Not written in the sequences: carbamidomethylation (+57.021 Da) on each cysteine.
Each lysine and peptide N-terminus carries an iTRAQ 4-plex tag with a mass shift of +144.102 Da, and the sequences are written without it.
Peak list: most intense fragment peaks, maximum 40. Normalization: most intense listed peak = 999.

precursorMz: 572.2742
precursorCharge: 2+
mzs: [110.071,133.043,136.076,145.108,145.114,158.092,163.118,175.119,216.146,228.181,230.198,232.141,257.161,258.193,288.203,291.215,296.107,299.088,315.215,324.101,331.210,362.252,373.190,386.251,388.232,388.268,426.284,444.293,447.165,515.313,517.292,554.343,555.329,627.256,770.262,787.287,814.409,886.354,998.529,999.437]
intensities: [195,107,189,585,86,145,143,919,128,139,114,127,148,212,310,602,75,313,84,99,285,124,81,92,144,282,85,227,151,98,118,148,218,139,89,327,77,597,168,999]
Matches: {"LVCYCER": "99%"}
Modifications: only the fixed ones
Formula: C45[13C]3H78N13[15N]O14S2
Error: +0.4 ppm
Explained intensity: 40%
Bonds covered: 4 of 6
Residues the ladder does not order: Y4-E6
Peak assignments:
133.043  imm C(cam)
136.076  imm Y
145.108  whole tag
158.092  y1-NH3
175.119  y1
230.198  a1
258.193  b1
447.165  y3-NH3
517.292  b3
627.256  y4
770.262  y5-NH3
787.287  y5
886.354  y6

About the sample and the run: Sampled organism(s): Mus musculus. Experimental condition: material: sperm; itraq mix: Cmtm4 knockout and wild type. Proteins were proteolysed with trypsin. Recorded on Q Exactive.